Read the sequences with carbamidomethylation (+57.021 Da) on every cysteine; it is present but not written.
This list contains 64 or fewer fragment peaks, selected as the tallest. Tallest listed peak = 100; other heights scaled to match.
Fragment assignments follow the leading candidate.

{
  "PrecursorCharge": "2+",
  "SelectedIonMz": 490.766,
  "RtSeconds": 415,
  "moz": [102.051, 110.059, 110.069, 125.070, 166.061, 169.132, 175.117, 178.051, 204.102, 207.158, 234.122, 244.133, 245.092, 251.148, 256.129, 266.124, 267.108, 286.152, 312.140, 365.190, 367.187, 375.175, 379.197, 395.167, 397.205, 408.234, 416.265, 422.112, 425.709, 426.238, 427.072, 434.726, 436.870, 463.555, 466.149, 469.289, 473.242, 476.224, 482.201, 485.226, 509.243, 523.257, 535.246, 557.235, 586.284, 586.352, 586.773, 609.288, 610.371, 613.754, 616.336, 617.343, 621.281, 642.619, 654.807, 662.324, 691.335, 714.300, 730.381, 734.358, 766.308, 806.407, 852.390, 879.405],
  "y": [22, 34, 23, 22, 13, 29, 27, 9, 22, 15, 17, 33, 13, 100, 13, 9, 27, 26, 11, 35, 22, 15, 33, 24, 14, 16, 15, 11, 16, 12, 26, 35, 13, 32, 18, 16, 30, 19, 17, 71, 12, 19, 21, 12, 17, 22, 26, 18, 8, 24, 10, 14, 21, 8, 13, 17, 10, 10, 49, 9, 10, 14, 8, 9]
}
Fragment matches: {"y(1) +R": 175.117, "y(5)": 616.336, "y(6) +N": 730.381, "b(2) +IH": 251.148, "b(3) +N": 365.190, "b(7)": 806.407, "y(2)-NH3": 286.152, "y(7)-NH3++": 425.709, "immonium H": 110.069}
Top candidate: IHNAELQR
Probability correct: 0.99
Competing matches: none
PTMs: none
Calculated mass: 979.5199 Da
Cleavages seen: 3 of 7
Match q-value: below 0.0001
Protein's organism: Homo sapiens
Precursor neutral mass: 979.517 Da

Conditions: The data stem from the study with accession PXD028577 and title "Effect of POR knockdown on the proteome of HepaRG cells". The sample comes from Homo sapiens. Recorded for this sample: strain: HepaRG; material: differentiated HepaRG cells; genotype: vector control. The proteins had been digested by trypsin. Recorded on 6550 iFunnel Q-TOF LC/MS.